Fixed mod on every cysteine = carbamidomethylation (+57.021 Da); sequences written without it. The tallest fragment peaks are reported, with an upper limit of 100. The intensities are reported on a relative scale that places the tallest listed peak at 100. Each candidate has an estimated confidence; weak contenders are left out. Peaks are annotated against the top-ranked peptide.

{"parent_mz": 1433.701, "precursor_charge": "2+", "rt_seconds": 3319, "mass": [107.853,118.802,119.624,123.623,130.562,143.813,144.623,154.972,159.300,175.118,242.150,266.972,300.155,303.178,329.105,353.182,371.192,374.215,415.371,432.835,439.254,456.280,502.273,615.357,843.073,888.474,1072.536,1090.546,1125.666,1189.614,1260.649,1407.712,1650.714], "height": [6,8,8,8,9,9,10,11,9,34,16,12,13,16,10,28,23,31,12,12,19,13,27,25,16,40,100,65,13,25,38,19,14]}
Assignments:
m/z 175.118: y1
m/z 242.150: internal LQ
m/z 300.155: b3
m/z 303.178: y2
m/z 353.182: b4-H2O
m/z 371.192: b4
m/z 374.215: y3
m/z 502.273: y4
m/z 615.357: y5
m/z 888.474: y7
m/z 1090.546: y8
m/z 1189.614: y9
m/z 1260.649: y10
m/z 1407.712: y11
Plausible peptides:
  EGLALLNGTQNM(ox)NSFAVW(ox)CLLQAQR, 90%
Mods: oxidation on M12 and oxidation on W18 | Monoisotopic mass: 2865.3902 Da | Intensity explained: 57% | Cleavages seen: 12 of 24 | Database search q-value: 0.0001 | Precursor neutral mass: 2865.387 Da

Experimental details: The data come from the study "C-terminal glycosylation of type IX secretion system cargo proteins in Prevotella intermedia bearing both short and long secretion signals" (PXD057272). Sample species: Prevotella intermedia ATCC 25611 = DSM 20706. The proteins had been digested by trypsin. Recorded on Orbitrap Fusion Lumos.